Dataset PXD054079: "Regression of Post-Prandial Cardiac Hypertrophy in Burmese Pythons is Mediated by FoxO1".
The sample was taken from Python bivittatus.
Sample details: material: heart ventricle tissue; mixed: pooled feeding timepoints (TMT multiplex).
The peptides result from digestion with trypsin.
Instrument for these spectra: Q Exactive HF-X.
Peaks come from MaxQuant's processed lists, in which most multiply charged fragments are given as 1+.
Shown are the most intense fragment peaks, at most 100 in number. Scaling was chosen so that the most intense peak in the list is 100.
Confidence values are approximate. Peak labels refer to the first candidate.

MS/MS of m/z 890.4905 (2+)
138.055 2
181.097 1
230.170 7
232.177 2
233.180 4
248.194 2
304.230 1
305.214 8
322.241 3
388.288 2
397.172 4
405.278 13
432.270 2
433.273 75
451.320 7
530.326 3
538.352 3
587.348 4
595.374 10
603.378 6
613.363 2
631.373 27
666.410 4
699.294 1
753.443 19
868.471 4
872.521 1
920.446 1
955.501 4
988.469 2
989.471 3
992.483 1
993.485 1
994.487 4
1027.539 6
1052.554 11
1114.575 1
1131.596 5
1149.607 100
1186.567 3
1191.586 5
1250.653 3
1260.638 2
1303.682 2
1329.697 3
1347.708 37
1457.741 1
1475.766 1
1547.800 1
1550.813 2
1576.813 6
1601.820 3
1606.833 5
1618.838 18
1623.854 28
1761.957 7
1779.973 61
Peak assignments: 451.320: y1 +K[TMTpro], 538.352: y2 +S, 595.374: y3 +G, 666.410: y4 +A, 753.443: y5 +S, 868.471: y6 +D, 955.501: y7 +S, 1052.554: y8 +P, 1149.607: y9 +P, 1250.653: y10 +T, 1347.708: y11 +P, 433.273: b1 +[TMTpro]-Q, 530.326: b2 +P, 631.373: b3 +T, 1027.539: b7, 1114.575: b8 +S, 1131.596: y9-H2O, 1329.697: y11-H2O, 613.363: b3-H2O, 405.278: a1, 603.378: a3, 1779.973: precursor, 397.172: int. PPSD, 305.214: whole tag
ID: [TMTpro]-QPTPPSDSAGSK[TMTpro]
Assignment confidence: 0.99
PTMs: a TMTpro tag on the N-terminus and a TMTpro tag on K12
Theoretical neutral mass: 1778.9660 Da
Precursor error: +0.3 ppm
Share of listed intensity explained: 76%
Backbone bonds with an ion: 11 of 11
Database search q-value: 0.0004
Organism: Python bivittatus
Order taken from the database: none